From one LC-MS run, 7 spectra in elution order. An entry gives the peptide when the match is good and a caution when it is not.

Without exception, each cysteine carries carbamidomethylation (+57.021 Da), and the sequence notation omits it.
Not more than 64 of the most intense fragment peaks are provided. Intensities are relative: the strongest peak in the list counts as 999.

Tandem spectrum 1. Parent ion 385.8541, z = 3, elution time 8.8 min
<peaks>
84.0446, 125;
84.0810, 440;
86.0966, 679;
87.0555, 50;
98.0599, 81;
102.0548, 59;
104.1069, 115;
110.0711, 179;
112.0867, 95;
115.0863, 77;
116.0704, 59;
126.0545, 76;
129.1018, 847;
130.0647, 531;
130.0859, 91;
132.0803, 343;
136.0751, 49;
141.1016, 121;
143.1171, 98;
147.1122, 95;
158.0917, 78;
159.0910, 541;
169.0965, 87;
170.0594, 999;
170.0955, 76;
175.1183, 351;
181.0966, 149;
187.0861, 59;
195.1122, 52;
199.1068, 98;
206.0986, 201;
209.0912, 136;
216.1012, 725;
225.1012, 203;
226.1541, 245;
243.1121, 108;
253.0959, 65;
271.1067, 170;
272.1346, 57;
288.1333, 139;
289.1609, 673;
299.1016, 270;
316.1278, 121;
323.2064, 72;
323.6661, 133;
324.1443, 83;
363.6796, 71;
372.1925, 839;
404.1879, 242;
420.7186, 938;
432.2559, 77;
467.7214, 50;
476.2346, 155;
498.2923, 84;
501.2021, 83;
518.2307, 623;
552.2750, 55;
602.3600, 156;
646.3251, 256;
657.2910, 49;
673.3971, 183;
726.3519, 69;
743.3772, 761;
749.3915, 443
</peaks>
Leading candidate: WEPPKNDGGR, 99%
Intensity explained: 48%; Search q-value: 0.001; Source protein: Titin (Ttn, A2ASS6); Neutral mass: 1154.540 Da
Labelled peaks: E-H2O immonium = 84.04, K-NH3 immonium = 84.08, N immonium = 87.06, E immonium = 102.05, R-NH3 immonium = 112.09, y1-NH3 = 158.09, W immonium = 159.09, y1 = 175.12, PP internal = 195.11, PK internal = 226.15, y3-NH3 = 272.13, a2 = 288.13, y3 = 289.16, b2 = 316.13, PPK internal = 323.21, y6²⁺ = 323.67, y7-NH3²⁺ = 363.68, y7²⁺ = 372.19, y4 = 404.19, y8²⁺ = 420.72, y9-H2O²⁺ = 476.23, y5-NH3 = 501.20, y5 = 518.23, PPKND internal = 552.28, y6 = 646.33, y7-NH3 = 726.35, y7 = 743.38

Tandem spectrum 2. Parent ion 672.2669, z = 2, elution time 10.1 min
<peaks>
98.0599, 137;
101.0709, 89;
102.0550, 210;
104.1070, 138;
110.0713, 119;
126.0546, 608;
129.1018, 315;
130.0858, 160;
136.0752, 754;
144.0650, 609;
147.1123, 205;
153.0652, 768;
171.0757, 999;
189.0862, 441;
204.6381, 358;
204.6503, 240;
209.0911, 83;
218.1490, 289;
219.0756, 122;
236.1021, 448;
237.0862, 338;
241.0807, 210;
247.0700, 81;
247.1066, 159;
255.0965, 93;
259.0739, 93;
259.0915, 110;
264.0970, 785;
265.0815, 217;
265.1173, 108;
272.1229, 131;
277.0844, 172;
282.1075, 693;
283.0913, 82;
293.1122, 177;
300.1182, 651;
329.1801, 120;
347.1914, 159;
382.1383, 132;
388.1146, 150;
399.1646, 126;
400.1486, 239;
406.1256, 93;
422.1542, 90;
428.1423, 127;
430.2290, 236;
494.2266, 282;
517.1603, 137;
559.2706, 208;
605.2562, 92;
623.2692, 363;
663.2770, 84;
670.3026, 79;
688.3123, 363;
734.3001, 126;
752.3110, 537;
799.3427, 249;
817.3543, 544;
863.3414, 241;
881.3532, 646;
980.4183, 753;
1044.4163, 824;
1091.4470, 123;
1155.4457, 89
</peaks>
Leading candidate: (+42.01)-EQYEEEM(+15.99)EAK, 90%
Intensity explained: 55%; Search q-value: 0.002; Source protein: Myosin-6 (Myh6, Q02566); Neutral mass: 1342.519 Da
Labelled peaks: Q immonium = 101.07, E immonium = 102.06, y1-H2O = 129.10, y1-NH3 = 130.09, Y immonium = 136.08, a1 = 144.07, y1 = 147.11, y2 = 218.15, a2 = 272.12, b2-H2O = 282.11, b2-NH3 = 283.09, b2 = 300.12, y3-H2O = 329.18, y3 = 347.19, EEM(+15.99)-H2O internal = 388.11, EEM(+15.99) internal = 406.13, YEE internal = 422.15, y4-CH4SO = 430.23, y4 = 494.23, y5-CH4SO = 559.27, y5-H2O = 605.26, y5 = 623.27, y6-CH4SO = 688.31, y6-H2O = 734.30, y6 = 752.31, y7-CH4SO = 817.35, y7-H2O = 863.34, y7 = 881.35, y8-CH4SO = 980.42, y8 = 1044.42, y9-NH3 = 1155.45

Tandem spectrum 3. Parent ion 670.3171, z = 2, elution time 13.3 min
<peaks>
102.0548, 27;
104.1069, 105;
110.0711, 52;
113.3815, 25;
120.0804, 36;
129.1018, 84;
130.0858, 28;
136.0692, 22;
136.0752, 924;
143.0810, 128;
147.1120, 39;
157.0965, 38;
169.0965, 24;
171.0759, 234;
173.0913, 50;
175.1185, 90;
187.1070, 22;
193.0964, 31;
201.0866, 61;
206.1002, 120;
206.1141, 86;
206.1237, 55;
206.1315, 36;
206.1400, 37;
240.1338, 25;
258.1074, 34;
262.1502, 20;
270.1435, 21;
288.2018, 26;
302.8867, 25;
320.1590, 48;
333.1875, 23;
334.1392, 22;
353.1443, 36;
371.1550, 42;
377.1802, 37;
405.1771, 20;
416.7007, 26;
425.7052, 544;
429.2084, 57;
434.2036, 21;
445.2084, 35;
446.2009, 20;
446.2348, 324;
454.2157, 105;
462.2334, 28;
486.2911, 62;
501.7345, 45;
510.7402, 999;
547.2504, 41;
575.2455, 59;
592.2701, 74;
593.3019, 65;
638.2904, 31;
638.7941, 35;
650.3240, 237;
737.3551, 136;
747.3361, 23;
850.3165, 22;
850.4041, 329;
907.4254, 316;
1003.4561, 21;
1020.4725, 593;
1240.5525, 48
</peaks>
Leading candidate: VGYP(+15.99)GP(+15.99)SGFP(+15.99)GTR, 75%
Neutral mass: 1338.620 Da
Labelled peaks: F immonium = 120.08, a2 = 129.10, Y immonium = 136.08, P(+15.99)G-CO internal = 143.08, b2 = 157.10, P(+15.99)G internal = 171.08, P(+15.99)S-CO internal = 173.09, y1 = 175.12, P(+15.99)S internal = 201.09, GP(+15.99)S internal = 258.11, b3 = 320.16, y3 = 333.19, GYP(+15.99) internal = 334.14, P(+15.99)GP(+15.99)S internal = 371.16, P(+15.99)SGF internal = 405.18, y8-H2O²⁺ = 416.70, y8²⁺ = 425.71, y4-NH3 = 429.21, y9-H2O²⁺ = 445.21, y4 = 446.23, y9²⁺ = 454.22, y10-H2O²⁺ = 501.73, y10²⁺ = 510.74, P(+15.99)GP(+15.99)SGF internal = 575.25, y11²⁺ = 592.27, y5 = 593.30, y6 = 650.32, y7 = 737.36, b8 = 747.34, y8 = 850.40, y9 = 907.43, y10 = 1020.47, y12 = 1240.55

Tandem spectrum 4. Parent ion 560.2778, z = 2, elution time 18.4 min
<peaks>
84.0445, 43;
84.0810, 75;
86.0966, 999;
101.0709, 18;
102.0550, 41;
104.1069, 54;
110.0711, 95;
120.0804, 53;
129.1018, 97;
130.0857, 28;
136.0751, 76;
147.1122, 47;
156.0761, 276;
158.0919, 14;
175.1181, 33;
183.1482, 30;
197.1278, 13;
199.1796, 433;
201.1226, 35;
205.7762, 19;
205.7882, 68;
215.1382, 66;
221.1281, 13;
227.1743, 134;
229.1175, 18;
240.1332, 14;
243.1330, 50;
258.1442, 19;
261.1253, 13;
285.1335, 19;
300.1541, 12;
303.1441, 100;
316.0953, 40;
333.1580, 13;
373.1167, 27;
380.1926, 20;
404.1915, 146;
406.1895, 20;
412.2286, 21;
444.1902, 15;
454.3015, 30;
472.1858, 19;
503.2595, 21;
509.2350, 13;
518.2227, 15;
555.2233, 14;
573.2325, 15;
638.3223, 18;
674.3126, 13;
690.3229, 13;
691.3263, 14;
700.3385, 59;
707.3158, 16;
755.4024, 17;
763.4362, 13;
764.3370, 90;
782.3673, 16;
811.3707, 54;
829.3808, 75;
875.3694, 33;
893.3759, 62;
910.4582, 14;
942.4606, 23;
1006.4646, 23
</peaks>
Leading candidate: ILEGM(+15.99)GVTFH, 99%
Intensity explained: 74%; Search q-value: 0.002; Source protein: Titin (Ttn, A2ASS6); Neutral mass: 1118.541 Da
Labelled peaks: E-H2O immonium = 84.04, L/I immonium = 86.10, E immonium = 102.06, H immonium = 110.07, F immonium = 120.08, y1 = 156.08, a2 = 199.18, VT internal = 201.12, LE-CO internal = 215.14, b2 = 227.17, GVT-H2O internal = 240.13, LE internal = 243.13, GVT internal = 258.14, y2-H2O = 285.13, LEG internal = 300.15, y2 = 303.14, y3 = 404.19, y4 = 503.26, y7-CH4SO = 700.34, y6 = 707.32, y7 = 764.34, y8-CH4SO = 829.38, y8-H2O = 875.37, y8 = 893.38, y9-CH4SO = 942.46, y9 = 1006.46

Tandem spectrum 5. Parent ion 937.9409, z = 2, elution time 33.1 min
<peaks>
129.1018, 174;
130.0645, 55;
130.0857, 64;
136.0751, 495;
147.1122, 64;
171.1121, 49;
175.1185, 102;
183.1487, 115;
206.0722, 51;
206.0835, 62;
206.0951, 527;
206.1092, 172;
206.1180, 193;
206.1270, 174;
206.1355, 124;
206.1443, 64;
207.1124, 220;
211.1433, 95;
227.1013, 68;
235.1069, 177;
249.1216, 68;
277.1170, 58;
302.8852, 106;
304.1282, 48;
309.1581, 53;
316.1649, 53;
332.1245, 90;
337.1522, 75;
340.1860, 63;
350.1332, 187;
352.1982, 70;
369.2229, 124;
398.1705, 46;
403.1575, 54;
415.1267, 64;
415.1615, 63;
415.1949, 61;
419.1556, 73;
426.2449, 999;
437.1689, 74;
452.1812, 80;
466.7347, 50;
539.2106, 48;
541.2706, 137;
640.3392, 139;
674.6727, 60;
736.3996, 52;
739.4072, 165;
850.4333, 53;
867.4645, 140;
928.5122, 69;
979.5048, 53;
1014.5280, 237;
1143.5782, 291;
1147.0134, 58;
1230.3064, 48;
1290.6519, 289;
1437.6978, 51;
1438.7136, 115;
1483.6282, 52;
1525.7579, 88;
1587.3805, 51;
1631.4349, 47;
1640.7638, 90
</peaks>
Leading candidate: YADSFFEFQVVDGPPR at M+1, 99%
Intensity explained: 53%; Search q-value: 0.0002; Neutral mass: 1873.867 Da (M+1 peak)
Labelled peaks: Y immonium = 136.08, y1 = 175.12, a2 = 207.11, b2 = 235.11, FE-CO internal = 249.12, FE internal = 277.12, b3-H2O = 332.12, b3 = 350.13, y3-NH3 = 352.20, y3 = 369.22, b4-H2O = 419.16, y4 = 426.24, b4 = 437.17, y5 = 541.27, y6 = 640.34, y7 = 739.41, y8-NH3 = 850.43, y8 = 867.46, y9 = 1014.53, y10 = 1143.58, y11 = 1290.65

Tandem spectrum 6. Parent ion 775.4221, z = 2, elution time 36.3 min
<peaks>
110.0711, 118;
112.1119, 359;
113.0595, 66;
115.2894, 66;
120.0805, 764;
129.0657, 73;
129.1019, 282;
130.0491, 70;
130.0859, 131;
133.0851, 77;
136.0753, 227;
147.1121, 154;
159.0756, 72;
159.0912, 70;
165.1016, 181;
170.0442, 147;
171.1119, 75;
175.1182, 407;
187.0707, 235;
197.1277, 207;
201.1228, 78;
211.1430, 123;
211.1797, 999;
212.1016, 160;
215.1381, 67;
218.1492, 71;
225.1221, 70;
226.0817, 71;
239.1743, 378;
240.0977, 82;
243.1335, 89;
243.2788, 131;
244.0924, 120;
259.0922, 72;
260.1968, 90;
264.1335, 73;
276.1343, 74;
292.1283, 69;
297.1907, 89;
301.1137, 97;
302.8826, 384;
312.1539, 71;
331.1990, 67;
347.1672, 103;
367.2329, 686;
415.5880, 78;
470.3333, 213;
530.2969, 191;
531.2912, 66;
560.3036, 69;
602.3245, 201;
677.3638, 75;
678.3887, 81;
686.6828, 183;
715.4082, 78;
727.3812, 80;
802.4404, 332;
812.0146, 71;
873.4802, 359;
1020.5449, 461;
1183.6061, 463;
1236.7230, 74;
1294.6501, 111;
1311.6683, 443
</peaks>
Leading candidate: (+26.02)-VIQYFASIAAIGDR, 85%
Intensity explained: 57%; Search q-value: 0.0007; Source protein: Myosin-6 (Myh6, Q02566); Neutral mass: 1548.830 Da
Labelled peaks: F immonium = 120.08, Y immonium = 136.08, AS internal = 159.08, IG internal = 171.11, y1 = 175.12, SI internal = 201.12, a2 = 211.18, b2 = 239.17, QY-CO internal = 264.13, QY internal = 292.13, y3 = 347.17, b3 = 367.23, b4 = 530.30, y5 = 531.29, y6 = 602.32, b5 = 677.36, y7 = 715.41, y8 = 802.44, y9 = 873.48, y10 = 1020.54, y11 = 1183.61, y12-NH3 = 1294.65, y12 = 1311.67

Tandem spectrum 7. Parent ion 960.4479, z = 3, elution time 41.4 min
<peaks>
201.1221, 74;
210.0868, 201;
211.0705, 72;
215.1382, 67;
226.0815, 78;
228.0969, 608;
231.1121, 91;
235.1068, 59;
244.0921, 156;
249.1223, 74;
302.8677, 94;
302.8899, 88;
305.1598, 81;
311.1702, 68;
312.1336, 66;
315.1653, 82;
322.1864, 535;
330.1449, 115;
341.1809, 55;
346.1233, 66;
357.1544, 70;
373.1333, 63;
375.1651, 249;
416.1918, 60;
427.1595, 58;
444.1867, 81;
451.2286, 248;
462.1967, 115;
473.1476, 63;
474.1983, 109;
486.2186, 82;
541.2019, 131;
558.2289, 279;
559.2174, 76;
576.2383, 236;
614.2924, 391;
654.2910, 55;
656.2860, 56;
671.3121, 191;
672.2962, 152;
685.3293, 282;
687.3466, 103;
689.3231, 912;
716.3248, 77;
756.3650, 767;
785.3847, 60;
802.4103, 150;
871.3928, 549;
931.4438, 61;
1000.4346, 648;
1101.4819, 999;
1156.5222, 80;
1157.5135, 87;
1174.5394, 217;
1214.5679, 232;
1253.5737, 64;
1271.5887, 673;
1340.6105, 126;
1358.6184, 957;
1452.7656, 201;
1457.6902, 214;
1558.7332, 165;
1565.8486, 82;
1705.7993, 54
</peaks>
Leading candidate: (+42.01)-ANFSNILENEFTVSGLTEDAAYEFR, 65%
Neutral mass: 2878.322 Da
Labelled peaks: TV internal = 201.12, b2-H2O = 210.09, b2-NH3 = 211.07, LT internal = 215.14, EN-H2O internal = 226.08, b2 = 228.10, FT-H2O internal = 231.11, FS internal = 235.11, EN internal = 244.09, FT internal = 249.12, y2-NH3 = 305.16, SNI internal = 315.17, y2 = 322.19, TED internal = 346.12, b3-H2O = 357.15, ENE internal = 373.13, b3 = 375.17, b4-H2O = 444.19, y3 = 451.23, b4 = 462.20, LENE internal = 486.22, b5-H2O = 558.23, b5-NH3 = 559.22, b5 = 576.24, y4 = 614.29, b6-H2O = 671.31, b6-NH3 = 672.30, y5 = 685.33, b6 = 689.32, y6 = 756.37, b7-NH3 = 785.38, b7 = 802.41, y7 = 871.39, b8 = 931.44, y8 = 1000.43, y9 = 1101.48, b10-H2O = 1156.52, b10-NH3 = 1157.51, b10 = 1174.54, y10 = 1214.57, y11-H2O = 1253.57, y11 = 1271.59, y12-H2O = 1340.61, y12 = 1358.62, y13 = 1457.69, y14 = 1558.73, y15 = 1705.80

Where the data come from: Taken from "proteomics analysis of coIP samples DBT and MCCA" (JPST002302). Origin (species): Mus musculus. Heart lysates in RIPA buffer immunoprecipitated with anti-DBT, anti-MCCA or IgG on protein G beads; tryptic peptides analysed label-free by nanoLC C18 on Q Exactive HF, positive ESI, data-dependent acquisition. Recorded for this sample: genotype: wild type; treatment: anti-MCCA antibody pull-down. Proteolysis: trypsin. Tandem mass spectra were obtained by HCD.